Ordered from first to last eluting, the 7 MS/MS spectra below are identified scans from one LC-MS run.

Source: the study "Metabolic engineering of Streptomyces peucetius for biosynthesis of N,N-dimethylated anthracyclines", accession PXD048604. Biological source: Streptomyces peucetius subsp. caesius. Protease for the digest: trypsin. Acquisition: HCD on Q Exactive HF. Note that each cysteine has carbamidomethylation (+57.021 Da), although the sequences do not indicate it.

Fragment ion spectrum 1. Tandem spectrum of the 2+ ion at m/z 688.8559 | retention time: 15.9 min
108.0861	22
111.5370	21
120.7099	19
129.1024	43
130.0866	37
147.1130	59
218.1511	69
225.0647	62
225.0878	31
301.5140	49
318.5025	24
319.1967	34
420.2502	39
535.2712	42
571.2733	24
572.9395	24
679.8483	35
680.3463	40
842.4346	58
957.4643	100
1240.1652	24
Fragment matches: [(129.1024, "y1-H2O"), (130.0866, "y1-NH3"), (147.1130, "y1"), (218.1511, "y2"), (319.1967, "y3"), (420.2502, "y4"), (535.2712, "y5"), (571.2733, "b10-H2O++"), (679.8483, "prec-H2O++"), (680.3463, "prec-NH3++"), (842.4346, "b7"), (957.4643, "b8")]
Shortlist:
* RAEKELDDTTAK [0.90]
Chemical formula: C56H97N17O23 | Precursor error: +2.1 ppm | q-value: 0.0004 | Organism: Streptomyces peucetius | Observed mass: 1375.697 Da | Order not fixed by the main ion series: R1-D7

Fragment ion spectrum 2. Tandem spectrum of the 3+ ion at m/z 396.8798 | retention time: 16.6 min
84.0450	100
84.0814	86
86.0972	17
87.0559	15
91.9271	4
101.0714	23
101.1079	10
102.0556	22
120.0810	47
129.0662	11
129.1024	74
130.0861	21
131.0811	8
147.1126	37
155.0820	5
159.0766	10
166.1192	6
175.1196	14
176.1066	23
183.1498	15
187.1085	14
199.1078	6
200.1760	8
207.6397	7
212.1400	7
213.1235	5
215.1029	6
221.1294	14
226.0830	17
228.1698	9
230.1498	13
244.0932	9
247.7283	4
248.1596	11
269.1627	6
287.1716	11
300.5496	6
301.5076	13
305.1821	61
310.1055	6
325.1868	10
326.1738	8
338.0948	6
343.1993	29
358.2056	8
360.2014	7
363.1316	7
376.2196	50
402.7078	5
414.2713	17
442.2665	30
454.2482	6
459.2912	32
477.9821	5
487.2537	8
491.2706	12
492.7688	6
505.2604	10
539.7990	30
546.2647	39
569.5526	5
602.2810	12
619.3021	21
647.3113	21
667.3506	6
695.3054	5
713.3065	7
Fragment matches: [(84.0450, "E-H2O immonium"), (84.0814, "K-NH3 immonium"), (87.0559, "N immonium"), (101.0714, "Q immonium"), (101.1079, "a1"), (102.0556, "E immonium"), (129.1024, "y1-H2O"), (130.0861, "y1-NH3"), (147.1126, "y1"), (200.1760, "a2"), (213.1235, "b4-NH3++"), (228.1698, "b2"), (230.1498, "y2-H2O"), (248.1596, "y2"), (287.1716, "y3-H2O"), (305.1821, "y3"), (325.1868, "b3-H2O"), (326.1738, "b3-NH3"), (343.1993, "b3"), (358.2056, "y4-H2O"), (376.2196, "y4"), (414.2713, "a4"), (442.2665, "b4"), (487.2537, "y5-H2O"), (505.2604, "y5"), (602.2810, "y6-NH3"), (619.3021, "y6"), (667.3506, "b6-NH3")]
Shortlist:
* KVDVQNEAGTK [0.99]
Chemical formula: C49H85N15O19 | Precursor error: +2.5 ppm | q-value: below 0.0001 | Observed mass: 1187.618 Da | Order not fixed by the main ion series: K1-V2

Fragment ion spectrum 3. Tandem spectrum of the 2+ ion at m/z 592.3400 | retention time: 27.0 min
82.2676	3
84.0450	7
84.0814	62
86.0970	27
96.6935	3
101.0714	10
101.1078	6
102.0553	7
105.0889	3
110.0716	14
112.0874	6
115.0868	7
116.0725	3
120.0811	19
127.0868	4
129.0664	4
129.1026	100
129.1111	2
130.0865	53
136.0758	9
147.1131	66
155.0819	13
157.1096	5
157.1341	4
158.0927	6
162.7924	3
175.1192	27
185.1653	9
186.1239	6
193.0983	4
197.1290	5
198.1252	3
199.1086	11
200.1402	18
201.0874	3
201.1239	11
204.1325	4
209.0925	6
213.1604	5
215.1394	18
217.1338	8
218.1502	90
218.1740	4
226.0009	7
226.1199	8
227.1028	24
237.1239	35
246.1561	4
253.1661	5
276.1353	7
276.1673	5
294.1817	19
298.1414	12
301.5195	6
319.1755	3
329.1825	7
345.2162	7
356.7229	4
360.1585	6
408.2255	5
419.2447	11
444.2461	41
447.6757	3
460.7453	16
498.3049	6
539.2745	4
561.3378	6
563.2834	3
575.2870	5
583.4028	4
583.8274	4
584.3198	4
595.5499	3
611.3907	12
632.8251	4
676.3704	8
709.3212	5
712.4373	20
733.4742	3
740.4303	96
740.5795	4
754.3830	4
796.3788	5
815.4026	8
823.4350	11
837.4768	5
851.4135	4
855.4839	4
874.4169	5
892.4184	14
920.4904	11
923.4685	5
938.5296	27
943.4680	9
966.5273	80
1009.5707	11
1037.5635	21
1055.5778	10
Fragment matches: [(84.0450, "E-H2O immonium"), (84.0814, "K-NH3 immonium"), (86.0970, "L/I immonium"), (101.1078, "K immonium"), (102.0553, "E immonium"), (112.0874, "R-NH3 immonium"), (129.1026, "y1-H2O"), (130.0865, "y1-NH3"), (147.1131, "y1"), (185.1653, "a2"), (199.1086, "EP-CO internal"), (200.1402, "y2-H2O"), (201.0874, "EA internal"), (201.1239, "y2-NH3"), (209.0925, "EP-H2O internal"), (213.1604, "b2"), (218.1502, "y2"), (227.1028, "EP internal"), (298.1414, "PEA internal"), (329.1825, "y3-H2O"), (419.2447, "b7++"), (444.2461, "y4"), (498.3049, "b4"), (583.8274, "prec-NH3++"), (611.3907, "b5"), (712.4373, "a6"), (740.4303, "b6"), (837.4768, "b7"), (938.5296, "a8"), (966.5273, "b8"), (1009.5707, "a9"), (1037.5635, "b9")]
Shortlist:
* VLRELEPEAK [0.99]
Chemical formula: C52H90N14O17 | Precursor error: +3.9 ppm | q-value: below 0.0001 | Organism: Streptomyces peucetius | Observed mass: 1182.665 Da | Order not fixed by the main ion series: V1-L2, R3-E4

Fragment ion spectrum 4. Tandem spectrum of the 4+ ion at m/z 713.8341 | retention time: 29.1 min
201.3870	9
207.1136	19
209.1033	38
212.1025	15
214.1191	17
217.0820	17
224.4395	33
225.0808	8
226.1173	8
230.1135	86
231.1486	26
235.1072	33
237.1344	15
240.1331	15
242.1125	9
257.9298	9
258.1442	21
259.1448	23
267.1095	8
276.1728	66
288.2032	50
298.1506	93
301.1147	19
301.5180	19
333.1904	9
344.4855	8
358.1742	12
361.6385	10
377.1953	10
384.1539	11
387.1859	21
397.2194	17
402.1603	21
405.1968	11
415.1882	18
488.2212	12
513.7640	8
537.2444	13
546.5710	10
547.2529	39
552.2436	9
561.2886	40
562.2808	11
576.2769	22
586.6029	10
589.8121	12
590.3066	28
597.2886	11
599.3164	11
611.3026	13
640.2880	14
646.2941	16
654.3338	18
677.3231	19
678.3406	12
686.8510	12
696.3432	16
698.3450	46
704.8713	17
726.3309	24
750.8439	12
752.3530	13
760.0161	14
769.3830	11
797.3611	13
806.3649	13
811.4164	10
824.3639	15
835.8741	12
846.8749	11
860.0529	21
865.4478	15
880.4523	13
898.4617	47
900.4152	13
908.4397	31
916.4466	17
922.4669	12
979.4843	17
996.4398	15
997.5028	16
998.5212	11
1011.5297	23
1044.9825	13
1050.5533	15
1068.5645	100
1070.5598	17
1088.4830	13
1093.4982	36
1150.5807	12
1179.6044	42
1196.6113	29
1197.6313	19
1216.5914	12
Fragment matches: [(240.1331, "PAA internal"), (259.1448, "b2-NH3"), (276.1728, "b2"), (298.1506, "y3"), (301.1147, "GQD internal"), (333.1904, "b3"), (377.1953, "PAAH internal"), (387.1859, "EEK internal"), (397.2194, "y4"), (402.1603, "GQDT internal"), (546.5710, "b15+++"), (576.2769, "b5"), (611.3026, "y6"), (646.2941, "y17+++"), (677.3231, "b6"), (750.8439, "b14++"), (835.8741, "y15++"), (900.4152, "y16++"), (916.4466, "b9"), (979.4843, "y9-H2O"), (997.5028, "y9"), (1088.4830, "y20++")]
Shortlist:
* FKGQDTPAAHESACHFAEEKDVVHAA [0.99]
Chemical formula: C123H182N36O41S | Precursor error: +3.1 ppm | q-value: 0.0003 | Organism: Streptomyces peucetius | Observed mass: 2851.307 Da | Order not fixed by the main ion series: F1-K2, Q4-D5, P7-A9, S12-C14, F16-A17, E18-K20, D21-V22, H24-A26

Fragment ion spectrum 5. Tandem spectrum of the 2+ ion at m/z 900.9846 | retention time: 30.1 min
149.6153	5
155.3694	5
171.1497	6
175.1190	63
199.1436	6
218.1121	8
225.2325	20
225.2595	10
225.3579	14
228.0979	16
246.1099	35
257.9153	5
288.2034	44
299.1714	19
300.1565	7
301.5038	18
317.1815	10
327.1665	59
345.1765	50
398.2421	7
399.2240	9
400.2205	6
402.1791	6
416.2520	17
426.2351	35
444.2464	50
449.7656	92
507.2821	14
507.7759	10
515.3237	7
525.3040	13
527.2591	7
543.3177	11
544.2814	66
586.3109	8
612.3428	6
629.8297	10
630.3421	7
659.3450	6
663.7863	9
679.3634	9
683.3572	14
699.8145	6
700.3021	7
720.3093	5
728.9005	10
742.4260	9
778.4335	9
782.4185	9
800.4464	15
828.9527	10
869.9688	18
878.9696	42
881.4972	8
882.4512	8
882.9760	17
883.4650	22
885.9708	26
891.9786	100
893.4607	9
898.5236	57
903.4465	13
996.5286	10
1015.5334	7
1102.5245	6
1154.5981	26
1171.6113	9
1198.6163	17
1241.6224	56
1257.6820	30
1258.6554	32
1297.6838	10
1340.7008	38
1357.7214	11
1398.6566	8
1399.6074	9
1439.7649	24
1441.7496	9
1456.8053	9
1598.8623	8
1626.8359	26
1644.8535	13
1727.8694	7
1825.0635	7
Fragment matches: [(171.1497, "VV-CO internal"), (175.1190, "y1"), (199.1436, "VV internal"), (218.1121, "a3"), (228.0979, "b3-H2O"), (246.1099, "b3"), (317.1815, "a4"), (327.1665, "b4-H2O"), (345.1765, "b4"), (416.2520, "a5"), (426.2351, "b5-H2O"), (444.2464, "b5"), (507.2821, "y9++"), (515.3237, "a6"), (525.3040, "b6-H2O"), (527.2591, "y5-NH3"), (543.3177, "b6"), (544.2814, "y5"), (586.3109, "y11++"), (612.3428, "b7-H2O"), (629.8297, "y12++"), (630.3421, "b7"), (679.3634, "y13++"), (683.3572, "y6-NH3"), (728.9005, "y14++"), (778.4335, "y15++"), (782.4185, "y7-NH3"), (828.9527, "y16++"), (881.4972, "y8-NH3"), (891.9786, "prec-H2O++"), (898.5236, "y8"), (903.4465, "b10"), (996.5286, "y9-NH3"), (1154.5981, "y11-NH3"), (1171.6113, "y11"), (1241.6224, "y12-NH3"), (1257.6820, "b13"), (1258.6554, "y12"), (1340.7008, "y13-NH3"), (1357.7214, "y13"), (1439.7649, "y14-NH3"), (1441.7496, "b15"), (1456.8053, "y14"), (1598.8623, "a17"), (1626.8359, "b17")]
Shortlist:
* SGTVVVSGTDVVRPSGQR [0.99]
Chemical formula: C74H129N25O27 | Precursor error: +3.1 ppm | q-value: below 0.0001 | Observed mass: 1799.955 Da | Order not fixed by the main ion series: S1-G2, G8-T9, V11-R13, P14-S15, G16-Q17

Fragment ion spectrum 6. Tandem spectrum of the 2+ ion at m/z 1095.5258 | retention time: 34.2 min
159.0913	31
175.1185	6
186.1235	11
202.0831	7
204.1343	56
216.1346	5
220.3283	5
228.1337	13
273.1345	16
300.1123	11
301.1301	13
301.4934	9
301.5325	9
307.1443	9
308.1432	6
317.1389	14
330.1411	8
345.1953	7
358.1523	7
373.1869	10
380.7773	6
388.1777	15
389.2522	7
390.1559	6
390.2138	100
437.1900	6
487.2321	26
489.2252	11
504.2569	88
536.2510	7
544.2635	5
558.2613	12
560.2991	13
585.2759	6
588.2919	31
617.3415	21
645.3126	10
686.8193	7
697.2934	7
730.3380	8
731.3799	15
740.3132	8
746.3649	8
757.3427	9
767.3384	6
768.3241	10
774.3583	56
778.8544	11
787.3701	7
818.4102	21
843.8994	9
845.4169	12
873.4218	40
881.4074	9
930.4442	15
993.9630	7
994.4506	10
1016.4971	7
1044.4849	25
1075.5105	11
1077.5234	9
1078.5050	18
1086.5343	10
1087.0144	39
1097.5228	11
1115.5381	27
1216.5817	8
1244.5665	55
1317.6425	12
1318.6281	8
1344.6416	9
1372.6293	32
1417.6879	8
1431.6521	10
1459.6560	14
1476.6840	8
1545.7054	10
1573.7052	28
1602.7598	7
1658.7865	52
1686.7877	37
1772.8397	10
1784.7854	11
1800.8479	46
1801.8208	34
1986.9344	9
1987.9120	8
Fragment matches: [(159.0913, "W immonium"), (186.1235, "y2-H2O"), (202.0831, "SN internal"), (204.1343, "y2"), (228.1337, "NI internal"), (273.1345, "NW-CO internal"), (300.1123, "b2-NH3"), (301.1301, "NW internal"), (317.1389, "b2"), (330.1411, "QSN internal"), (358.1523, "NWG internal"), (373.1869, "y3-NH3"), (388.1777, "b3"), (390.2138, "y3"), (487.2321, "y4-NH3"), (489.2252, "b4"), (504.2569, "y4"), (558.2613, "b11++"), (560.2991, "a5"), (588.2919, "b5"), (617.3415, "y5"), (645.3126, "b6"), (686.8193, "b13++"), (730.3380, "b14++"), (731.3799, "y6"), (746.3649, "a7"), (757.3427, "b7-NH3"), (774.3583, "b7"), (778.8544, "b15-NH3++"), (787.3701, "b15++"), (818.4102, "y7"), (843.8994, "b16++"), (873.4218, "b8"), (930.4442, "b9"), (993.9630, "b18++"), (1016.4971, "a10"), (1044.4849, "b10"), (1075.5105, "y9"), (1086.5343, "prec-H2O++"), (1087.0144, "prec-NH3++"), (1097.5228, "b11-H2O"), (1115.5381, "b11"), (1216.5817, "a12"), (1244.5665, "b12"), (1317.6425, "y12"), (1344.6416, "a13"), (1372.6293, "b13"), (1459.6560, "b14"), (1545.7054, "y14"), (1573.7052, "b15"), (1602.7598, "y15"), (1658.7865, "a16"), (1686.7877, "b16"), (1772.8397, "a17"), (1800.8479, "b17"), (1986.9344, "b18")]
Shortlist:
* CRATVGEVGNAEQSNINWGK [0.99]
Chemical formula: C90H144N30O32S | Precursor error: +4.0 ppm | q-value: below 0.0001 | Organism: Streptomyces peucetius | Observed mass: 2189.037 Da | Order not fixed by the main ion series: C1-R2, G19-K20

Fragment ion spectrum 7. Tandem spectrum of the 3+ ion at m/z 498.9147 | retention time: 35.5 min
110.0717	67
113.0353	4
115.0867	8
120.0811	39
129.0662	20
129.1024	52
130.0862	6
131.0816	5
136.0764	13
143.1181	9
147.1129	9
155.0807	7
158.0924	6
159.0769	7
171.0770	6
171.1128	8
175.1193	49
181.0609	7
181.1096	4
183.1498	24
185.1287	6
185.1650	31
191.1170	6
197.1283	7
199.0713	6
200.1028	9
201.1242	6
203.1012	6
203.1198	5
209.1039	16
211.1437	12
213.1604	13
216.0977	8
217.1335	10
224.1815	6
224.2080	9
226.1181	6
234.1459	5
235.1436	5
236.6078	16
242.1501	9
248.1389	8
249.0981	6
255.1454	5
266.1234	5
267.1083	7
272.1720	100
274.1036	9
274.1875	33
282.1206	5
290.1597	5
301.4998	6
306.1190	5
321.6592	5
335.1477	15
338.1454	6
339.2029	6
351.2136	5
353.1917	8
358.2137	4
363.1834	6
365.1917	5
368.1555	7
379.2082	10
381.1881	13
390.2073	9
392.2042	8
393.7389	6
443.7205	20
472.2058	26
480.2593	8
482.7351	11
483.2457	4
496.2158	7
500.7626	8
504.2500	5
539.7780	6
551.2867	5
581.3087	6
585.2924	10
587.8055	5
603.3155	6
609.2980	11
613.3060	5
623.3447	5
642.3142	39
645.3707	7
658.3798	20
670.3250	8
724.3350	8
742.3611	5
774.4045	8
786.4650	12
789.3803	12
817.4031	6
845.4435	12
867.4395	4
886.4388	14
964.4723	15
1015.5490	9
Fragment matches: [(110.0717, "H immonium"), (120.0811, "F immonium"), (158.0924, "y1-NH3"), (175.1193, "y1"), (203.1012, "a2"), (236.6078, "y3++"), (242.1501, "AGL internal"), (266.1234, "HAG internal"), (321.6592, "y5++"), (335.1477, "y2"), (338.1454, "EHA internal"), (339.2029, "AGLP internal"), (358.2137, "LPF internal"), (368.1555, "b3"), (379.2082, "HAGL internal"), (443.7205, "y7++"), (472.2058, "y3"), (496.2158, "b5"), (585.2924, "y4"), (609.2980, "b6"), (642.3142, "y5"), (789.3803, "y6"), (886.4388, "y7")]
Shortlist:
* TEHAGLPFGIHCR [0.99]
Chemical formula: C65H99N21O18S | Precursor error: +1.7 ppm | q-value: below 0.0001 | Organism: Streptomyces peucetius | Observed mass: 1493.722 Da | Order not fixed by the main ion series: T1-H3, A4-G5